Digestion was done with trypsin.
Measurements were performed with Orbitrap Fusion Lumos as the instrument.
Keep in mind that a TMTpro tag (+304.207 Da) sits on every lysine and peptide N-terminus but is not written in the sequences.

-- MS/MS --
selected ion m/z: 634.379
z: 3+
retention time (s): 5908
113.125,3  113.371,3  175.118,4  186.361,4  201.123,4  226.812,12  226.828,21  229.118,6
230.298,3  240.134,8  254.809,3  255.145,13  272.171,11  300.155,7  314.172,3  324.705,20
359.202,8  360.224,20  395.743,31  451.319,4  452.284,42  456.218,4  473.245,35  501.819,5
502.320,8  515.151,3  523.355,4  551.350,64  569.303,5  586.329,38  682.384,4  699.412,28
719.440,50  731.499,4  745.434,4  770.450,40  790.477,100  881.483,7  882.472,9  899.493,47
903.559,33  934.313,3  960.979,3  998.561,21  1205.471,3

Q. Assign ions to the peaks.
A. 175.118 (y1 +R) | 272.171 (y2 +P) | 359.202 (y3 +S) | 473.245 (y4 +N) | 586.329 (y5 +L) | 699.412 (y6 +I) | 770.450 (y7 +A) | 899.493 (y8 +E) | 998.561 (y9 +V) | 452.284 (b1 +F) | 551.350 (b2 +V) | 719.440 (b4 +PA) | 790.477 (b5 +A) | 903.559 (b6 +L) | 255.145 (y2-NH3) | 456.218 (y4-NH3) | 569.303 (y5-NH3) | 682.384 (y6-NH3) | 881.483 (y8-H2O) | 882.472 (y8-NH3) | 523.355 (a2) | 201.123 (internal VE-CO) | 229.118 (internal VE) | 240.134 (internal PAA) | 300.155 (internal VEA) | 314.172 (internal EAI)

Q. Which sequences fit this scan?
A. FVPAALVEAILNSPR, probability 0.99

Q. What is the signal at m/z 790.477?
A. The signal at m/z 790.477 is annotated b5: the first 5 residues (FVPAA), charge 1+.

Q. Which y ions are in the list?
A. y1, y2, y3, y4, y5, y6, y7, y8 and y9.